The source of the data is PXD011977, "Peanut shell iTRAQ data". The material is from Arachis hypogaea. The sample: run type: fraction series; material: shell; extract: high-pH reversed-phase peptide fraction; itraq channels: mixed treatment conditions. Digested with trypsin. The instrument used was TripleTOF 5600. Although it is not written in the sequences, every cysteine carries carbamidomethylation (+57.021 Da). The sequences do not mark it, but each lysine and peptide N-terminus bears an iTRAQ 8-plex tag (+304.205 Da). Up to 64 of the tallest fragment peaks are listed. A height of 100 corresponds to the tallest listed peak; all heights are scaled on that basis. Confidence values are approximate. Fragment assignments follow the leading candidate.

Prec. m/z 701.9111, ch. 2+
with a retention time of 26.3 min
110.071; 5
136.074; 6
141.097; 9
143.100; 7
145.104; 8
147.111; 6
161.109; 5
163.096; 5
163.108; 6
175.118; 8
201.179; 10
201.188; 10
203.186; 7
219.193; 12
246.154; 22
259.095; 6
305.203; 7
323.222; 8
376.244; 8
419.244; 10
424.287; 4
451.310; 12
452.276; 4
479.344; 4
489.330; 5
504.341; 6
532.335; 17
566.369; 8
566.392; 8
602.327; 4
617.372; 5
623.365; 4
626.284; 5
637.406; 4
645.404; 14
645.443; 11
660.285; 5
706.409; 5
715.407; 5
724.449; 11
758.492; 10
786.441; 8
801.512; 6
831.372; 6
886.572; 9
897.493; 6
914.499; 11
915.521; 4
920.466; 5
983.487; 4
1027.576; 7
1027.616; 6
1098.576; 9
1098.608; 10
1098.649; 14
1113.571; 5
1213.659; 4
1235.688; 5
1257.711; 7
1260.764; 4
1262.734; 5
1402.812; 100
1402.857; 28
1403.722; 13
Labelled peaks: {"246.154": "y2", "914.499": "y9", "786.441": "y8", "376.244": "b1", "175.118": "y1", "1027.576": "y10", "801.512": "b5", "489.330": "b2", "715.407": "y7", "602.327": "y6"}
Suggested sequence: ALQALGAVEAR, 99%
Molecular formula: C54[13C]7H107N18[15N]O18
Matched intensity: 14%
Cleavages seen: 7 of 10
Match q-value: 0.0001